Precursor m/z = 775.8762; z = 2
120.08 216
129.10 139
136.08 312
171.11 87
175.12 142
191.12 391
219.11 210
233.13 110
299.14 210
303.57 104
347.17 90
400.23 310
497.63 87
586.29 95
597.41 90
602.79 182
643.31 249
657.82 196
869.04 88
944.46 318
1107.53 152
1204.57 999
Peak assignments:
175.12 y1 +R
400.23 y4 +PGA
586.29 y6 +GE
643.31 y7 +G
944.46 y10 +GLM
1107.53 y11 +Y
1204.57 y12 +P
602.79 y12 2+
219.11 b2 +AF
347.17 b3 +Q
657.82 y13-H2O 2+
191.12 a2
171.11 internal-GL
120.08 F immonium
136.08 Y immonium
Proposed peptides:
#1 AFQPYGLMGGEPGAR	very high, 99%
Chemical formula: C69H103N19O20S; Precursor error: +2.0 ppm; Intensity explained: 83%; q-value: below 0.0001; From protein: 5-oxoprolinase (OPLAH, Q75WB5); Location: 1200-1214

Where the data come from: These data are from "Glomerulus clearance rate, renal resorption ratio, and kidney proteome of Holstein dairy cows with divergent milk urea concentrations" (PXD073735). The material is from Bos taurus. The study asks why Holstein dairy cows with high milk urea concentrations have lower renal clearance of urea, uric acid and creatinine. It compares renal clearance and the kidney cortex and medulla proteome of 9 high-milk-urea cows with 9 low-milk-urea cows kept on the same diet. Conditions of this sample: strain: German Holstein; material: kidney cortex and medulla; medium: total mixed ration, 15% crude protein. The protease here was trypsin. Instrument used: Q Exactive HF.